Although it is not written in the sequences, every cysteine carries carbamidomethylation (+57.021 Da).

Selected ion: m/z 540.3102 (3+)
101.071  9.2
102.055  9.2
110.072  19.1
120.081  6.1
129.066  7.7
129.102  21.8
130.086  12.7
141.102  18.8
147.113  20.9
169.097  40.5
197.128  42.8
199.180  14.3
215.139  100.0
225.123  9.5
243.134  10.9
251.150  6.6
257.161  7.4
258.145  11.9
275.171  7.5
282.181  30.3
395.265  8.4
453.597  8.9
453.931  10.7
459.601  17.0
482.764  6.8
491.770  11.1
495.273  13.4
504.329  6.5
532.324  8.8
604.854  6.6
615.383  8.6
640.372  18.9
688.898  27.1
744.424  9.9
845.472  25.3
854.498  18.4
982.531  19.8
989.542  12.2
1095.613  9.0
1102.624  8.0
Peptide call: ELPAILHTELNLQK (secure)
PTMs: none
Precursor error: -0.1 ppm
From protein: Angiotensinogen (AGT, P01019)
Species: Homo sapiens
Stretches of unproven order: E1-L2, L10-L12
What each peak is: 215.139 [a2], 169.097 [int. PA], 282.181 [int. LPA], 688.898 [y12++], 845.472 [y7], 129.102 [y1-H2O], 147.113 [y1], 982.531 [y8], 110.072 [immonium H], 640.372 [y11++], 141.102 [int. PA-CO], 459.601 [y12+++], 130.086 [y1-NH3], 258.145 [y2-NH3], 491.770 [y8++], 243.134 [b2], 744.424 [y6], 225.123 [b2-H2O], 101.071 [immonium Q], 102.055 [a1], 1095.613 [y9], 532.324 [int. PAILH], 615.383 [y5], 395.265 [int. LPAI], 275.171 [y2], 257.161 [y2-H2O], 482.764 [y8-H2O++], 604.854 [y10++], 251.150 [int. LH]

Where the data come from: The material is from Homo sapiens. Experimental condition: extract: depleted plasma, basic reversed-phase peptide fraction; fraction: 3. Fragmentation by HCD.